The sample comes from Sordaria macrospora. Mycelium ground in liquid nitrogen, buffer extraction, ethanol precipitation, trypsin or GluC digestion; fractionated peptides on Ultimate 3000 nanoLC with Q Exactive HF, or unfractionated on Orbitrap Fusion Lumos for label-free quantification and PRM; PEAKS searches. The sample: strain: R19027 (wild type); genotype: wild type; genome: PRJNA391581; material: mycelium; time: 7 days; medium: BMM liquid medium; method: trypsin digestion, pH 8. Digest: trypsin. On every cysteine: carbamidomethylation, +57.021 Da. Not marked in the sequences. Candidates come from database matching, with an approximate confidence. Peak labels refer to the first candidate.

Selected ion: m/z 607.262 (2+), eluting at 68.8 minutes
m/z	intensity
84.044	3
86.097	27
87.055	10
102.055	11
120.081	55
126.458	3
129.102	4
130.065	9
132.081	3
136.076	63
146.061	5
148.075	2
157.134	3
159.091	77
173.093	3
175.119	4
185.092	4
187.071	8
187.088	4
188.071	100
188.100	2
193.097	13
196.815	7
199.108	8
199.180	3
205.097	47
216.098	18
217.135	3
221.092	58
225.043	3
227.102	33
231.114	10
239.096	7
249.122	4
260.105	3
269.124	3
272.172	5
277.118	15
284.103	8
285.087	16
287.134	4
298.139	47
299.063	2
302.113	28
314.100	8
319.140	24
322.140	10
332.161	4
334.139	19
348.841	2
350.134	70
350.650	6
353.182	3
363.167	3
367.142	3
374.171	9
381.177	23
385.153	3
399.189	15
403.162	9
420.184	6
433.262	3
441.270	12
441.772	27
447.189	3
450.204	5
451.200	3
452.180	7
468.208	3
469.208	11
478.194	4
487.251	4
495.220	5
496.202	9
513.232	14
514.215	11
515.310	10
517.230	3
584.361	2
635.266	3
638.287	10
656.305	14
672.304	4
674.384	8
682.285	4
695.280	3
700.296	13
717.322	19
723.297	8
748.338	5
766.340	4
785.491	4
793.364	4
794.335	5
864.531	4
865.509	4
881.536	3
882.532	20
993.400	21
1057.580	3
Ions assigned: y1 +W = 205.097, y2 +N = 319.140, y3 +T = 420.184, y6 +PEA = 717.322, b2 +YG = 221.092, b3 +E = 350.134, b6 +FPE = 723.297, b7 +A = 794.335, y1-H2O = 187.088, y2-NH3 = 302.113, y3-NH3 = 403.162, y6-NH3 = 700.296, a2 = 193.097, a3 = 322.140, a7 = 766.340, int(AT) = 173.093, int(GE) = 187.071, int(PE-CO) = 199.108, int(TN) = 216.098, int(PE) = 227.102, int(EF-CO) = 249.122, int(ATN-H2O) = 269.124, int(EF) = 277.118, int(ATN) = 287.134, int(PEA) = 298.139, int(GEF) = 334.139, int(EFP) = 374.171, int(PEAT) = 399.189, int(PEATN) = 513.232, E-H2O immonium = 84.044, N immonium = 87.055, E immonium = 102.055, F immonium = 120.081, Y immonium = 136.076, W immonium = 159.091
Top candidate: YGEFPEATNW
How sure: 0.99
PTMs: none
Formula: C57H72N12O18
Monoisotopic mass: 1212.5088 Da
Bond coverage: 7 of 9
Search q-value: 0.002
Protein: Protein transport protein SEC31 (SMACR_06728, A0A8S8ZL78)
Residues: 289-298
Species: Sordaria macrospora
Precursor neutral mass: 1212.509 Da